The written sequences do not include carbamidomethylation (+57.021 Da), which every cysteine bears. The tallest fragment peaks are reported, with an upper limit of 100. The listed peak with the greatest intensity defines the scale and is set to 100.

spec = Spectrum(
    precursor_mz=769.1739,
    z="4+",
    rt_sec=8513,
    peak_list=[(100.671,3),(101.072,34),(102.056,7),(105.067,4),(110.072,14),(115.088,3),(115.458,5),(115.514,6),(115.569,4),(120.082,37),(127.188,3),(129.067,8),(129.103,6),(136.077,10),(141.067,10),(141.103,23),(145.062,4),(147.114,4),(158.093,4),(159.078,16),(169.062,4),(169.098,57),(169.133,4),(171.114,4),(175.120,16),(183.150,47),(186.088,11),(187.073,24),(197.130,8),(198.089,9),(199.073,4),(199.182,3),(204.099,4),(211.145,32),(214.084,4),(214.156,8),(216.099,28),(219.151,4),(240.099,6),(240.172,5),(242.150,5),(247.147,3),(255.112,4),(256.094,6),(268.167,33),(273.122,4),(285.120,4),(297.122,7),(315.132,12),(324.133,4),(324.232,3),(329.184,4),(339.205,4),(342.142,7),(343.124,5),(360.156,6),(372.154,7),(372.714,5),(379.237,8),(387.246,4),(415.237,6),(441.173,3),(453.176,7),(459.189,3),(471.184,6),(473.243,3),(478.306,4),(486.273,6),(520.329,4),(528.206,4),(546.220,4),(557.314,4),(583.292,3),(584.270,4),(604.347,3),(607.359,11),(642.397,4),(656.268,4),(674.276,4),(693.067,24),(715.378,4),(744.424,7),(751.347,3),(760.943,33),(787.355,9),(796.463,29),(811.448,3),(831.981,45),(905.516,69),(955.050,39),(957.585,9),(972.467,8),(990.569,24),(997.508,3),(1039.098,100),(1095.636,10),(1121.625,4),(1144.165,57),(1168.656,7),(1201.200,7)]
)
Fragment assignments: 1039.098 y19 2+; 905.516 y16 2+; 169.098 int. PA; 1144.165 y21 2+; 183.150 int. LP-CO; 831.981 y15 2+; 955.050 y17 2+; 120.082 immonium F; 101.072 immonium Q; 268.167 int. PAV; 760.943 y13 2+; 211.145 int. LP; 796.463 y14 2+; 216.099 int. SQ; 693.067 y19 3+; 990.569 y18 2+; 187.073 b2; 141.103 int. PA-CO; 175.120 y1; 159.078 a2; 110.072 immonium H; 315.132 b3; 186.088 int. QG; 607.359 y5; 1095.636 y20 2+; 198.089 int. SQ-H2O; 379.237 int. PLPA; 197.130 int. PV; 214.156 int. QL-CO; 297.122 b3-H2O; 372.154 b4; 744.424 y6; 102.056 immonium E; 1168.656 y10; 415.237 int. PAVF; 486.273 int. PAVFA; 360.156 int. QGSS; 372.714 y6 2+; 242.150 int. QL; 145.062 int. GS; 273.122 int. QGS; 546.220 b6; 169.062 b2-H2O; 528.206 b6-H2O; 557.314 int. PAVFAA; 169.133 int. PV-CO; 158.093 y1-NH3; 219.151 int. VF-CO; 674.276 b7; 171.114 int. AV; 339.205 int. QLP; 656.268 b7-H2O; 478.306 int. PLPAV; 520.329 y4; 329.184 int. SQL; 255.112 int. QGS-H2O; 441.173 b5-H2O; 997.508 b10; 459.189 b5; 247.147 int. VF; 324.232 int. LPL
Match: GEQGSSQLPLPAVFAAPVRPDLVHSVFVR
Certainty: 0.99
Could also be: -
Chemical formula: C140H221N39O39
Precursor error: +5.1 ppm
Share of listed intensity explained: 83%
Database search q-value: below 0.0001
Protein's organism: Candida albicans

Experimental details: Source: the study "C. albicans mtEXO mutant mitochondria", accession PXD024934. The biological material was derived from Candida albicans. Experimental condition: material: isolated mitochondria; extract: FASP trypsin digest. Digested with trypsin. The peptide ions were fragmented by HCD; the mass spectrometer was LTQ Orbitrap Elite.